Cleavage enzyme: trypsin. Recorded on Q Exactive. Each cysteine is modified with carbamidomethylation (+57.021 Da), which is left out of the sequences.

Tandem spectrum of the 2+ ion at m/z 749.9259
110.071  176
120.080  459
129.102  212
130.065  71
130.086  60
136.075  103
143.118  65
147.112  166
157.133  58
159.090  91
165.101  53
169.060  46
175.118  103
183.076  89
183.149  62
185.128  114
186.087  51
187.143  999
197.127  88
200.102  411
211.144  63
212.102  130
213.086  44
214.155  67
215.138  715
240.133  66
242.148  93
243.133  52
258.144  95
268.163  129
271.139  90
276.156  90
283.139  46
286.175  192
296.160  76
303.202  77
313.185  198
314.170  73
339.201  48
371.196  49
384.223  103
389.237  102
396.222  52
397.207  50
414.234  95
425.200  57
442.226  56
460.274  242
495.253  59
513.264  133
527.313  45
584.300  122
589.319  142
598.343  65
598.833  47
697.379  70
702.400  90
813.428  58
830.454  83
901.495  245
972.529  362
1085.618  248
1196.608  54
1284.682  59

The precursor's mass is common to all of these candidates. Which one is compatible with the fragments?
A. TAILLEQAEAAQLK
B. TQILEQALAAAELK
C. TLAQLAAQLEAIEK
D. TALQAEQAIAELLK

Final answer: C, TLAQLAAQLEAIEK. Matched b and y ions by option: 2 for A, 3 for B, 14 for C and 4 for D.

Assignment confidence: 99%
Peak assignments: y1-H2O (129.102), y1-NH3 (130.086), y1 (147.112), int. LA-CO (157.133), int. LA (185.128), a2 (187.143), b2-H2O (197.127), int. AQ (200.102), int. QL-CO (214.155), b2 (215.138), int. QL (242.148), int. LE (243.133), y2-H2O (258.144), b3-H2O (268.163), int. AAQ (271.139), y2 (276.156), b3 (286.175), int. LEA-H2O (296.160), int. LAQ (313.185), int. LEA (314.170), int. AQLA (384.223), y3 (389.237), b4-H2O (396.222), b4-NH3 (397.207), b4 (414.234), int. AQLE (442.226), y4 (460.274), b5 (527.313), y5 (589.319), y11-NH3^2+ (598.833), y6 (702.400), y7-NH3 (813.428), y7 (830.454), y8 (901.495), y9 (972.529), y10 (1085.618)